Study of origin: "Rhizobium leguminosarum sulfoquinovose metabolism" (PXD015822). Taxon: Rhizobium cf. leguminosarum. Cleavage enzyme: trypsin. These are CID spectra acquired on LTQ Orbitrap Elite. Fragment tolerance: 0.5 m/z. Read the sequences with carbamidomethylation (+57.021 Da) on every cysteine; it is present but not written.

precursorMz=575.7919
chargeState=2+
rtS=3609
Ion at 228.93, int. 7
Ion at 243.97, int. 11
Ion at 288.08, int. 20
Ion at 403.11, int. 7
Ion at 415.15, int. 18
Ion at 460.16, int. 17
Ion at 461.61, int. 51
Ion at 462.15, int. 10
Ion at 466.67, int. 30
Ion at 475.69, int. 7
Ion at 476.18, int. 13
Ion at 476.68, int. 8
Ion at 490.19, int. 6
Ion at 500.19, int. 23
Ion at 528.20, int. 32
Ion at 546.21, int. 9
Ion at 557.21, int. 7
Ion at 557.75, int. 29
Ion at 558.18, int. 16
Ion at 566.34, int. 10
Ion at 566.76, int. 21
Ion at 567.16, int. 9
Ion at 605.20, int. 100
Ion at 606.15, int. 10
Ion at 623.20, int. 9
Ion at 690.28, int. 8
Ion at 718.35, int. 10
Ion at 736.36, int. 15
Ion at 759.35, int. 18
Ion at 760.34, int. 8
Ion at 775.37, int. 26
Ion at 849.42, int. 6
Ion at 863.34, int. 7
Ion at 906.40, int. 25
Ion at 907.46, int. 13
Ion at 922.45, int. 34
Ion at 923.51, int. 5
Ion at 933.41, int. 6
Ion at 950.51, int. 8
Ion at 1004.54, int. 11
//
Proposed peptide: EVFGIDSDIR [firm, 99%]
Modifications: none | Elemental formula: C50H79N13O18 | Matched intensity: 54% | Cleavages seen: 7 of 9 | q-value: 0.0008 | Protein match: Cobaltochelatase subunit CobS (cobS, A0A7Y2R8C2) | Precursor neutral mass: 1149.569 Da
Fragment matches: 605.20 = y5+, 461.61 = y8++, 922.45 = y8+, 528.20 = b5-H2O+, 775.37 = y7+, 566.76 = p-H2O++, 288.08 = y2+, 415.15 = b4-H2O+, 1004.54 = y9-NH3+, 718.35 = y6+, 606.15 = y5+ isotope, 546.21 = b5+, 863.34 = b8+, 403.11 = y3+, 490.19 = y4+, 923.51 = y8+ isotope